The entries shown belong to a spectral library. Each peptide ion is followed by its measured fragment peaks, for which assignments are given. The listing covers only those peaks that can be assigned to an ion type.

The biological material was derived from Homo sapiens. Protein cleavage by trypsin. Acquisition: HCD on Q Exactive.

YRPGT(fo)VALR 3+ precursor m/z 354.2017
271.177|743 <y2-NH3>
288.203|3390 <y2>
302.150|594 <b5(2+)>
303.145|3411 <b2-NH3>
320.171|1537 <b2>
342.214|624 <y3-NH3>
359.240|10000 <y3>
371.221|682 <y7(2+)>
446.250|679 <a4>
449.266|717 <y8(2+)>
458.309|1695 <y4>
474.239|1617 <b4>
569.344|294 <y5-H2O>
575.297|1568 <a5>
603.288|2240 <b5>
644.379|1014 <y6>
674.360|940 <a6>
702.361|795 <b6>
Confidence in the match: 0.90

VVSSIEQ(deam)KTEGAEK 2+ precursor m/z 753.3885
199.145|3880 <b2>
201.125|223 <int SI>
243.134|468 <int IE>
258.146|319 <y2-H2O>
268.166|371 <b3-H2O>
270.145|708 <int SSI-H2O>
276.158|324 <y2>
286.176|731 <b3>
288.155|335 <int SSI>
347.193|466 <y3>
355.198|2072 <b4-H2O>
373.210|626 <b4>
404.214|2118 <y4>
417.199|398 <int SSIE>
468.284|442 <b5-H2O>
533.259|642 <y5>
567.291|459 <y10(2+)>
610.802|2352 <y11(2+)>
617.286|491 <y6-NH3>
634.304|2279 <y6>
654.322|10000 <y12(2+)>
703.862|2392 <y13(2+)>
744.386|2845 <b7>
745.376|565 <y7-NH3>
762.405|2639 <y7>
891.439|3208 <y8>
1002.479|1098 <y9-H2O>
1020.490|5715 <y9>
1133.579|2395 <y10>
1202.608|509 <y11-H2O>
1220.607|1759 <y11>
1290.620|1245 <y12-NH3>
1307.639|9500 <y12>
Confidence in the match: 0.99

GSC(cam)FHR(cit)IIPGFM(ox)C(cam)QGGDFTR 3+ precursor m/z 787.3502
199.180|1310 <int II-CO>
227.176|435 <int II>
302.150|1046 <int PGF>
423.236|1888 <y3>
449.186|1868 <int PGFM(ox)>
470.700|416 <y8(2+)>
544.224|327 <y9(2+)>
589.227|464 <b5>
595.285|811 <y5>
617.749|431 <y10(2+)>
652.305|4951 <y6>
662.792|2100 <y12-CH4SO(2+)>
686.282|848 <y12-NH3(2+)>
694.791|10000 <y12(2+)>
746.307|1212 <b6>
763.342|488 <y7-NH3>
780.362|2351 <y7>
799.369|763 <y14-NH3(2+)>
841.388|363 <b7-H2O>
842.364|1296 <b7-NH3>
859.390|5122 <b7>
940.393|5195 <y8>
955.451|2026 <b8-NH3>
972.473|6167 <b8>
1023.435|1127 <y9-CH4SO>
1087.424|1451 <y9>
1126.548|332 <b10>
1227.520|383 <y11-CH4SO>
1273.625|753 <b11>
1291.520|1300 <y11>
1324.583|1396 <y12-CH4SO>
1388.590|1912 <y12>
Confidence in the match: 0.90